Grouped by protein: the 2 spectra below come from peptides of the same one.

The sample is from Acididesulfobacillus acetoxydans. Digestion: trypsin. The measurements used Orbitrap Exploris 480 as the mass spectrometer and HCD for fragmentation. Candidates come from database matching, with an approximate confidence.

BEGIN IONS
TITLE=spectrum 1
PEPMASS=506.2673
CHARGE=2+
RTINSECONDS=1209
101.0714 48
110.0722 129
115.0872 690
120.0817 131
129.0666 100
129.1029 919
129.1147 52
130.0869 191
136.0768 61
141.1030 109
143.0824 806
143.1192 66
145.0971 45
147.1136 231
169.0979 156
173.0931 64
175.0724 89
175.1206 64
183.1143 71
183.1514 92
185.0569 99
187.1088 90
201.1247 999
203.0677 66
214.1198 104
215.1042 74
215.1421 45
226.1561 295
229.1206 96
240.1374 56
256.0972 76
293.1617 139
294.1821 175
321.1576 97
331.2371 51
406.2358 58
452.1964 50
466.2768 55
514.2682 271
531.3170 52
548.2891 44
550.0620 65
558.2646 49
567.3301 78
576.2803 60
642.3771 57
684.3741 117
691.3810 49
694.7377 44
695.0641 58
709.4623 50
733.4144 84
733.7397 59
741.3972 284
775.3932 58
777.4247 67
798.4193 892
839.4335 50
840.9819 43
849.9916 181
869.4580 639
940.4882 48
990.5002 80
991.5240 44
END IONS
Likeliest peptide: AAAGGGLGYFK
Probability correct: 99%
Annotation: 101.0714 -> int(AG-CO), 115.0872 -> a2, 120.0817 -> imm(F), 129.0666 -> int(AG), 129.1029 -> y1-H2O, 130.0869 -> y1-NH3, 136.0768 -> imm(Y), 143.0824 -> b2, 147.1136 -> y1, 214.1198 -> b3, 294.1821 -> y2, 514.2682 -> y4, 684.3741 -> y6, 741.3972 -> y7, 798.4193 -> y8, 869.4580 -> y9, 940.4882 -> y10

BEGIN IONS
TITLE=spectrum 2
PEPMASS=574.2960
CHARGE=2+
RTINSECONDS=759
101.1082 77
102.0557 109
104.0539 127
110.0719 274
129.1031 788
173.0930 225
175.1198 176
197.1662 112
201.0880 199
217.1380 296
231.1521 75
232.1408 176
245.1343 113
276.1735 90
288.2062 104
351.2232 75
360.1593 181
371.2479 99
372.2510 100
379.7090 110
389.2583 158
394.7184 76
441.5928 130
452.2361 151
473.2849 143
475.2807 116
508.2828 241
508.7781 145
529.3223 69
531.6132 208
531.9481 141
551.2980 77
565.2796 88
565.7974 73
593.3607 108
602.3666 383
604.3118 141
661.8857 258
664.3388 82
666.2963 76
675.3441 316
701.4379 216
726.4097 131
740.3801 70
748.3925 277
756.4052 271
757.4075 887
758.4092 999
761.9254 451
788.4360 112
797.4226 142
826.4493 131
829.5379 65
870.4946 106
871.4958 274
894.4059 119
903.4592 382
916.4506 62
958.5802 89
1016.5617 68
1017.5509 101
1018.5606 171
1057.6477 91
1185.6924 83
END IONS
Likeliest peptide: MLDLAEKDGR
Probability correct: 99%
Annotation: 101.1082 -> imm(K), 102.0557 -> imm(E), 104.0539 -> imm(M), 175.1198 -> y1, 217.1380 -> a2, 232.1408 -> y2, 245.1343 -> b2, 360.1593 -> b3, 394.7184 -> y7^2+, 452.2361 -> y8^2+, 508.7781 -> y9^2+, 565.2796 -> parent-H2O^2+, 604.3118 -> y5, 675.3441 -> y6, 788.4360 -> y7, 903.4592 -> y8, 916.4506 -> b8, 1016.5617 -> y9
Looks chimeric with: AEAEHQVEKVGKELR/3 at m/z 574.98, with 201.0880 -> b2, 288.2062 -> y2, 602.3666 -> y5, 701.4379 -> y6, 894.4059 -> b8, 958.5802 -> y8, 1057.6477 -> y9

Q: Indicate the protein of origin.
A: MazG nucleotide pyrophosphohydrolase domain protein (DEACI_0533, A0A8S0W6J5).

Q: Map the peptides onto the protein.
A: AAAGGGLGYFK (347-357), MLDLAEKDGR (449-458).

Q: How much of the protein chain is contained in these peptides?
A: Coverage: 21 of 487 residues, 4%.